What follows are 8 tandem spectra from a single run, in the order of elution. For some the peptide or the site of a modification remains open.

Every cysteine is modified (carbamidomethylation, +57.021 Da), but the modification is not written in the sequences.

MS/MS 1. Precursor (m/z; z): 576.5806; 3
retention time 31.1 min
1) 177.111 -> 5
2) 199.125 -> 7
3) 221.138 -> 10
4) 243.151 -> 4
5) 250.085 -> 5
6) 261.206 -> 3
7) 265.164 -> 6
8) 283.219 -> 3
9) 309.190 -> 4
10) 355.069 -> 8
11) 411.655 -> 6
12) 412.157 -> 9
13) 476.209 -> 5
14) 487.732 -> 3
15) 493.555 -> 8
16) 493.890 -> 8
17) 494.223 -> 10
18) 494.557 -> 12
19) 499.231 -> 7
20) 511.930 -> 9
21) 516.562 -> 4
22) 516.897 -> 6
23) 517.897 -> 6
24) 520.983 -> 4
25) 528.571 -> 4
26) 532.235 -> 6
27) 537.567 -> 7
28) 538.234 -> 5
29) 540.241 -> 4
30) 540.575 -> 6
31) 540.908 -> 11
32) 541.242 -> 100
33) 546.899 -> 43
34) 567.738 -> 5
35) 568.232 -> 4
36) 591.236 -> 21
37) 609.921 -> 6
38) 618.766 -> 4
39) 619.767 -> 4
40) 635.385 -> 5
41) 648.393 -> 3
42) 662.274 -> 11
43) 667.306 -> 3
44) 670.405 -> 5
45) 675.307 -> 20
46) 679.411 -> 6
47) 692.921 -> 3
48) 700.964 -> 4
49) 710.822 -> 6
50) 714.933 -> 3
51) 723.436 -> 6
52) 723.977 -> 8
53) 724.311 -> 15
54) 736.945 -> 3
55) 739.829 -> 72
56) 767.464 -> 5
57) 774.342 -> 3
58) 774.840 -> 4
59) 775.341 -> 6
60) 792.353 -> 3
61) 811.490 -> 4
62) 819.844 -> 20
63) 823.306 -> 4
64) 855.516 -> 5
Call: VHKECCHGDLLECA
Match probability: 80%
Competing matches: n/a
Fragment matches: y2 250.085; b10++ 618.766; b11++ 675.307; b12++ 739.829; b13++ 819.844

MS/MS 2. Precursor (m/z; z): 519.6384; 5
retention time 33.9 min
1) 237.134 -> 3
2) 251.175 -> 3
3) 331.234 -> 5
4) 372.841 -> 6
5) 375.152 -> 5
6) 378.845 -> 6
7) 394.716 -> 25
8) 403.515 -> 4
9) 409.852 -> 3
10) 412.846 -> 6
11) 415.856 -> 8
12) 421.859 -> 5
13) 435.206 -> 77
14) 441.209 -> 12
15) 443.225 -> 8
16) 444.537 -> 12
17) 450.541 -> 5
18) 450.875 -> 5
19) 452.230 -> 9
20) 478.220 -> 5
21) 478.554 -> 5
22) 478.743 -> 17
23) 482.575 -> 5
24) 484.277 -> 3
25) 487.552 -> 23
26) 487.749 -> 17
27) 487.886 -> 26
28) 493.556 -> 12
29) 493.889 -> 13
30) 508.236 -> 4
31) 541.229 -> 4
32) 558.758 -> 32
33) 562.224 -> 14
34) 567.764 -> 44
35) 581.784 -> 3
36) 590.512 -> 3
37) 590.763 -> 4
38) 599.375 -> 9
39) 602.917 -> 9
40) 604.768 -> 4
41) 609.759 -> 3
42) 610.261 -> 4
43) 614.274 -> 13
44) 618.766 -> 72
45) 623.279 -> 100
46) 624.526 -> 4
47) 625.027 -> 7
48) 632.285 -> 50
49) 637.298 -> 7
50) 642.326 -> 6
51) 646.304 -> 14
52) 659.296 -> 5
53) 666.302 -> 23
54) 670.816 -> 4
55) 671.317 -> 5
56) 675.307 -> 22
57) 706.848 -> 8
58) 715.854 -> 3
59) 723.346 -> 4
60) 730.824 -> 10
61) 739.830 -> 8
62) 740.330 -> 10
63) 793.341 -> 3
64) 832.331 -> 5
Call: VHKECCHGDLLECAD(-h2o)DRADLAK
Match probability: 15%
Competing matches: VHKECCHGDLLE(-h2o)CADDRADLAK (15%)
Fragment matches for the leading candidate: b2 237.134; y3 331.234; y10+++ 372.841; b9+++ 375.152; y7++ 394.716; b10+++ 412.846; y11+++ 415.856; y8++ 443.225; b11+++ 450.541; b11+++ isotope 450.875; y9++ 478.743; b12+++ 493.556; b12+++ isotope 493.889; y10++ 558.758; b9++ 562.224; b15+++ 602.917; b10-H2O++ 609.759; b10-H2O++ isotope 610.261; y11-H2O++ 614.274; b10++ 618.766; y11++ 623.279; b11-H2O++ 666.302; y12-H2O++ 670.816; y12-H2O++ isotope 671.317; b11++ 675.307; b12-H2O++ 730.824; b12++ 739.830; b12++ isotope 740.330

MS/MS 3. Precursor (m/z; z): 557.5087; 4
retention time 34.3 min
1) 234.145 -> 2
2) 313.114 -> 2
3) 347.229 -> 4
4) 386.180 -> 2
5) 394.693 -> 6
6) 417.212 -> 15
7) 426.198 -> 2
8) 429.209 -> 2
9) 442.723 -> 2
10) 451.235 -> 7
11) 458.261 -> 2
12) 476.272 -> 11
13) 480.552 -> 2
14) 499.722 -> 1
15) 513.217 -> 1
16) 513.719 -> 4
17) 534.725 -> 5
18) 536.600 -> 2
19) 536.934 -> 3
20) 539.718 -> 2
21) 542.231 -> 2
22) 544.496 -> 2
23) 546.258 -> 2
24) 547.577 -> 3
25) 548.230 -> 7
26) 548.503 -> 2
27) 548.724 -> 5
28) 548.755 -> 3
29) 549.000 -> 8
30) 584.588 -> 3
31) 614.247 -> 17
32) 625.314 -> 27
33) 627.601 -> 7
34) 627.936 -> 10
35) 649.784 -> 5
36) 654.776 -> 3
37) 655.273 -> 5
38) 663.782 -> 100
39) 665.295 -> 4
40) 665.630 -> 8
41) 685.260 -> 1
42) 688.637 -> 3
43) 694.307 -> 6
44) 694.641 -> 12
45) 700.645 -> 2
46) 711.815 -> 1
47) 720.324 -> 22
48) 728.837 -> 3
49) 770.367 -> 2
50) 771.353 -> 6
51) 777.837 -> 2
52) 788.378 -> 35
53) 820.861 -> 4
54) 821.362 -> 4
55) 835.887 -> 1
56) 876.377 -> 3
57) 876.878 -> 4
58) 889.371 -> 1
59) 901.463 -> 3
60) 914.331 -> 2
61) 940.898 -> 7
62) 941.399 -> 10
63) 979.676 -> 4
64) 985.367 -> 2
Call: KANDESNEHSDVIDS(-h2o)QELSK
Match probability: 65%
Competing matches: KANDESNEHSDVID(-h2o)SQELSK (15%)
Fragment matches for the leading candidate: y2 234.145; internal-DS(-h2o)Q 313.114; y3 347.229; y7-NH3++ 386.180; y7++ 394.693; internal-IDS(-h2o)Q 426.198; b4 429.209; y8-NH3++ 442.723; y8++ 451.235; y4-H2O 458.261; y4 476.272; b13+++ 480.552; b9++ 513.217; b16+++ 584.588; b11++ 614.247; b17+++ 627.601; b17+++ isotope 627.936; b12-H2O++ 654.776; b12-NH3++ 655.273; b12++ 663.782; b18+++ 665.295; b18+++ isotope 665.630; b19+++ 694.307; b19+++ isotope 694.641; b13-NH3++ 711.815; b13++ 720.324; y7-H2O 770.367; y7-NH3 771.353; b14++ 777.837; y7 788.378; b16++ 876.377; b16++ isotope 876.878; y8 901.463; b17++ 940.898; b17++ isotope 941.399

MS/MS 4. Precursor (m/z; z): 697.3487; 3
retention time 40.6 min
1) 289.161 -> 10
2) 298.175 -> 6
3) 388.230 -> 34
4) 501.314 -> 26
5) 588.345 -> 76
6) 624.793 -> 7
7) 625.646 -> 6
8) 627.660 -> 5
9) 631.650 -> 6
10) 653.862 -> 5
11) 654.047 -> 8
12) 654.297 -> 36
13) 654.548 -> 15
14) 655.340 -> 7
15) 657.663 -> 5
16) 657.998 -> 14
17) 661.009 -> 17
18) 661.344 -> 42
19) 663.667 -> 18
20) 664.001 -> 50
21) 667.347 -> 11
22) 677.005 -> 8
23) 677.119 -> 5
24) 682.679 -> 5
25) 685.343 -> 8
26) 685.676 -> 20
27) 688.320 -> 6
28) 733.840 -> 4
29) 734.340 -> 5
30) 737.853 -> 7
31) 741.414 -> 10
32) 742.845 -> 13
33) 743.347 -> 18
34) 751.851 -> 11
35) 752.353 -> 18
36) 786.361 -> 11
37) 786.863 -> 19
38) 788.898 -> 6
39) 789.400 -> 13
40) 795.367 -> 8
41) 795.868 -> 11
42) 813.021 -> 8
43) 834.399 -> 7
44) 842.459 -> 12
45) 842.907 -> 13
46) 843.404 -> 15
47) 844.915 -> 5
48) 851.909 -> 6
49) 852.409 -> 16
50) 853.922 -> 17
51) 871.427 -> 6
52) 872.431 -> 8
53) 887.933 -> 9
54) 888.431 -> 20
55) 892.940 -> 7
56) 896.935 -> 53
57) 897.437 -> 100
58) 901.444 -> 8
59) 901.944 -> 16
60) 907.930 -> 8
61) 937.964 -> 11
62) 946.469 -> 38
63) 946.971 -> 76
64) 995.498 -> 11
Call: TPVSEKVTKCCT(-h2o)ESLVNR
Match probability: 50%
Competing matches: TPVSEKVTKCCTE(-h2o)SLVNR (40%)
Fragment matches for the leading candidate: y2 289.161; b3 298.175; y3 388.230; y4 501.314; y5 588.345; y10++ 624.793; y17+++ 663.667; b7 741.414; b13-H2O++ 742.845; b13-H2O++ isotope 743.347; b13++ 751.851; b13++ isotope 752.353; b14-H2O++ 786.361; b14-H2O++ isotope 786.863; y13++ 788.898; b14++ 795.367; b14++ isotope 795.868; b8 842.459; b15-H2O++ 842.907; b15-NH3++ 843.404; y14-NH3++ 844.915; b15++ 851.909; y15-H2O++ 887.933; y15-NH3++ 888.431; y15++ 896.935; y15++ isotope 897.437; b16++ 901.444; b16++ isotope 901.944; y16-NH3++ 937.964; y16++ 946.469; y16++ isotope 946.971

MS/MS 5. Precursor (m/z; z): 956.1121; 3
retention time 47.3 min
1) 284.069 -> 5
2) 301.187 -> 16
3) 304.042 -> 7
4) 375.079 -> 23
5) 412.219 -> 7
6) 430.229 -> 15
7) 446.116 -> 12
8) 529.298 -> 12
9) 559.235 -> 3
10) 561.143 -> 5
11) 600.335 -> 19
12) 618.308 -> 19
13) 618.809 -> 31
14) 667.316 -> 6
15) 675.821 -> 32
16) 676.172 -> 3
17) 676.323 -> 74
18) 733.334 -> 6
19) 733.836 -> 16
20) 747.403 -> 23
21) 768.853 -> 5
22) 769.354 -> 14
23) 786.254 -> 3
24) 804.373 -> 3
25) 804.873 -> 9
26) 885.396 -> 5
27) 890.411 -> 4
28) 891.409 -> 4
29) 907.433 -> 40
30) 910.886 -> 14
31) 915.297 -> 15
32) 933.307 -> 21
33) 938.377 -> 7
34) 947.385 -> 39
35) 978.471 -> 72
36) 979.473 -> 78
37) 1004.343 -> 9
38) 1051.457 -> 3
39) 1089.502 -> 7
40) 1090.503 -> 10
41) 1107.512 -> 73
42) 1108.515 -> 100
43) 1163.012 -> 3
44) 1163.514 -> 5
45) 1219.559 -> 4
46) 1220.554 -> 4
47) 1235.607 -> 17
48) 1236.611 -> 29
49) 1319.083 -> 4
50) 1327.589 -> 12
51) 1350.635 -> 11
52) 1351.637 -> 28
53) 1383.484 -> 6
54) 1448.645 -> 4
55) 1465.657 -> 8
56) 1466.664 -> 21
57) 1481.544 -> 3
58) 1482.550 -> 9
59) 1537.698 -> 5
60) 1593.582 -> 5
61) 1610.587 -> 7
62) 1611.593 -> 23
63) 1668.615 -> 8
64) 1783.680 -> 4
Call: LVTDLT(-h2o)KVHKECCHGDLLECADDR
Match probability: 20%
Competing matches: LVTDLTKVHKE(-h2o)CCHGDLLECADDR (15%)
Fragment matches for the leading candidate: y22+++ 885.396; y19++ 1163.012; y10 1163.514; y20++ 1219.559; y22-NH3++ 1319.083; y22++ 1327.589

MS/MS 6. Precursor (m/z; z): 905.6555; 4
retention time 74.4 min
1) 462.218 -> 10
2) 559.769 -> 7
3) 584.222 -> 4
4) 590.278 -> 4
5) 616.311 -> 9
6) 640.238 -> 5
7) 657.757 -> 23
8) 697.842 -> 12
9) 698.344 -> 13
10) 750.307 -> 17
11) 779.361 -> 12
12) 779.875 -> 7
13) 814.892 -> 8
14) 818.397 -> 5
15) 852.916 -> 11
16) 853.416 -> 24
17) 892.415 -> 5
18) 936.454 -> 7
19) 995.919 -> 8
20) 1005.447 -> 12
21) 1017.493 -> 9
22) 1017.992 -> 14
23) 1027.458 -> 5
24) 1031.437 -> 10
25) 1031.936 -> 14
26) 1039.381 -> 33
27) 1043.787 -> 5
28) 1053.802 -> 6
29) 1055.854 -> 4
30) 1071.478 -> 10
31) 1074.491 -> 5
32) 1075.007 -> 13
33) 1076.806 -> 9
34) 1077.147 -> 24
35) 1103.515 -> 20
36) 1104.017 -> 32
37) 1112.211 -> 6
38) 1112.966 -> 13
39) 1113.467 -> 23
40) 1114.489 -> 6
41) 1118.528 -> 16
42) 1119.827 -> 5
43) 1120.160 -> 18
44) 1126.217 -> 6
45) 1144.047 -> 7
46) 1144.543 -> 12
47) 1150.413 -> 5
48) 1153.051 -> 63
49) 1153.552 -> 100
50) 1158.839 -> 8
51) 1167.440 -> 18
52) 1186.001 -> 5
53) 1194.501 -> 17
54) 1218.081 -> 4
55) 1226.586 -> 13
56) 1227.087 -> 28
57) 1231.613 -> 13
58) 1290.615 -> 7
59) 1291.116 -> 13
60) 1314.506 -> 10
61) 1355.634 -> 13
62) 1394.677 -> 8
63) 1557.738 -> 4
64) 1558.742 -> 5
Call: HPYFYAPELLYYANKYN(deam)GVFQECCQAEDK as its M+1 isotope
Match probability: 60%
Competing matches: HPYFYAPELLYYAN(deam)KYNGVFQECCQAEDK as its M+1 isotope (30%)
Fragment matches for the leading candidate: y4 462.218; b9++ 559.769; y9++ 584.222; y5 590.278; b10++ 616.311; y10++ 657.757; b11++ 697.842; b11++ isotope 698.344; y6 750.307; b13++ 814.892; y16++ 995.919; b8 1005.447; b16++ 1017.493; b16++ isotope 1017.992; y17++ 1031.437; y17++ isotope 1031.936; y8 1039.381; b17++ 1075.007; b26+++ 1076.806; b26+++ isotope 1077.147; b18++ 1103.515; b18++ isotope 1104.017; y18++ 1112.966; y18++ isotope 1113.467; b9 1118.528; b27+++ 1119.827; b27+++ isotope 1120.160; b19-H2O++ 1144.047; b19-NH3++ 1144.543; y9-NH3 1150.413; b19++ 1153.051; b19++ isotope 1153.552; y9 1167.440; y19++ 1194.501; b20-NH3++ 1218.081; b20++ 1226.586; b20++ isotope 1227.087; b10 1231.613; b21++ 1290.615; b21++ isotope 1291.116; y10 1314.506; b11 1394.677; b12 1557.738; b12 isotope 1558.742

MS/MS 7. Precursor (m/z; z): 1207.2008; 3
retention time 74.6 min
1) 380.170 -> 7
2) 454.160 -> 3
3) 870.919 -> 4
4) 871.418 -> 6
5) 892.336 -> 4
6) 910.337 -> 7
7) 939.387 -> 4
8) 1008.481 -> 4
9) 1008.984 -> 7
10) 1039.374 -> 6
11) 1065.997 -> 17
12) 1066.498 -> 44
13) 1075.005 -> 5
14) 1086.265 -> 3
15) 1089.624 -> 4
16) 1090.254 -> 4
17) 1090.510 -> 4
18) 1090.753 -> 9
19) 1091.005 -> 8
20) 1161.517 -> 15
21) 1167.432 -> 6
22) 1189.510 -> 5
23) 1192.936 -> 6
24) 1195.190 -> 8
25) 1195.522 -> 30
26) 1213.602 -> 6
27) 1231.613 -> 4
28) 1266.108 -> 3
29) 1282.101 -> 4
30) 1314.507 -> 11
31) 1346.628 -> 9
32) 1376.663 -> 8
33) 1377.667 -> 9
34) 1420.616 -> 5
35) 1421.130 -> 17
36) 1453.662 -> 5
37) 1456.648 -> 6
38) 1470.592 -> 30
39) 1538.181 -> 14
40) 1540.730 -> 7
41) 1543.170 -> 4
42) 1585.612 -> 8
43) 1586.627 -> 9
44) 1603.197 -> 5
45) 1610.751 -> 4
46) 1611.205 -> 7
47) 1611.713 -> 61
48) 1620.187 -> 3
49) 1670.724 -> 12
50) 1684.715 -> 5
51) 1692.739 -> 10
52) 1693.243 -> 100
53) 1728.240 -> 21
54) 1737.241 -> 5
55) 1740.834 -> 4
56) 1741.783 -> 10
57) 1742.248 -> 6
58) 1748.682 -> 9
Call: HPYFYAPELLYYAN(deam)KYN(deam)GVFQECCQAEDK
Match probability: 85%
Competing matches: HPYFYAPELLYYANKYN(deam)GVFQECCQAEDK as its M+1 isotope (10%)
Fragment matches for the leading candidate: b3-H2O 380.170; y7-H2O 892.336; y7 910.337; b16-H2O++ 1008.984; y8 1039.374; b17-H2O++ 1066.498; y28+++ 1161.517; y9 1167.432; b10-H2O 1213.602; b10 1231.613; b21-H2O++ 1282.101; y10 1314.507; b22-H2O++ 1346.628; b11-H2O 1376.663; b11-H2O isotope 1377.667; y23++ 1421.130; y24++ 1456.648; y12 1470.592; y25++ 1538.181; y13 1585.612; y13 isotope 1586.627; y26-NH3++ 1603.197; b13-H2O 1610.751; y26++ 1611.713; b27-H2O++ 1670.724; y27-NH3++ 1684.715; y27++ 1693.243; b28-H2O++ 1728.240; b28++ 1737.241; y28++ 1741.783; y14 1748.682

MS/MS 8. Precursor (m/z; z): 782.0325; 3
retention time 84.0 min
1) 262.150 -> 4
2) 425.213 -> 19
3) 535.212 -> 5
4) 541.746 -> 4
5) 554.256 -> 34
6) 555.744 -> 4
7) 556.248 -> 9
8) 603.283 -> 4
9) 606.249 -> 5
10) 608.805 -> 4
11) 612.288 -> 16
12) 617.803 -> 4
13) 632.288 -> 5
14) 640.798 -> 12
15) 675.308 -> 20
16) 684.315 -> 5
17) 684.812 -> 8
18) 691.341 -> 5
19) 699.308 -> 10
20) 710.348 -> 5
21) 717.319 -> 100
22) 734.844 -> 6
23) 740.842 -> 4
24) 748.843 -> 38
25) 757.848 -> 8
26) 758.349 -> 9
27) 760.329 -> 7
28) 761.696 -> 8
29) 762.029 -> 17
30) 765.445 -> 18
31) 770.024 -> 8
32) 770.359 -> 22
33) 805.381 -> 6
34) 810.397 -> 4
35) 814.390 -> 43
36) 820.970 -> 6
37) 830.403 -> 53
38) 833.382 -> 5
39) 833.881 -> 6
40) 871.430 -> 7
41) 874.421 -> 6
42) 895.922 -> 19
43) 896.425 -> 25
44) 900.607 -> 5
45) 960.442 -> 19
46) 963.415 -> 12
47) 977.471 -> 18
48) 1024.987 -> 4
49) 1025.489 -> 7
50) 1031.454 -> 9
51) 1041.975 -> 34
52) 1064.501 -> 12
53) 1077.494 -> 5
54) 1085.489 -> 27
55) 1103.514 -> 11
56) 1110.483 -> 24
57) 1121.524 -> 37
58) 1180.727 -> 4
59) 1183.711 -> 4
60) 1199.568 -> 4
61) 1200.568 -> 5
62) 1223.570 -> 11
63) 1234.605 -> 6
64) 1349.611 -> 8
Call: NYQEAK(carb)DAFLGSFLYEYSR
Match probability: 75%
Competing matches: n/a
Fragment matches: y2 262.150; y3 425.213; b4 535.212; y4 554.256; b9++ 555.744; b10-H2O++ 603.283; b5 606.249; y10-H2O++ 608.805; b10++ 612.288; y10++ 617.803; b11-NH3++ 632.288; b11++ 640.798; b12-H2O++ 675.308; b12++ 684.315; b12++ isotope 684.812; y11++ 691.341; y5-H2O 699.308; y5 717.319; b13-H2O++ 748.843; b13++ 757.848; b13++ isotope 758.349; b6-NH3 760.329; b14-H2O++ 805.381; b14++ 814.390; y6 830.403; b15++ 895.922; b15++ isotope 896.425; b16++ 960.442; b8 963.415; y7 977.471; y17-H2O++ 1024.987; y17-NH3++ 1025.489; b17++ 1041.975; y8 1064.501; b18++ 1085.489; y9-H2O 1103.514; b9 1110.483; y9 1121.524; b10 1223.570; y10 1234.605; b12-H2O 1349.611

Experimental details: This one is from Homo sapiens. The study characterises the regulation and substrates of the secreted protease ADAMTS8 and compares it with ADAMTS1, 4 and 5. Recombinant osteopontin was digested in vitro with purified ADAMTS8 for 2 h or 24 h, and the cleavage products were analysed by LC-MS/MS to map cleavage sites using semi-tryptic peptides. Recorded for this sample: material: recombinant osteopontin in vitro digest; treatment: ADAMTS8 digestion. Digestion enzyme: trypsin. Precursors were fragmented using CID; instrument: Orbitrap Fusion Lumos.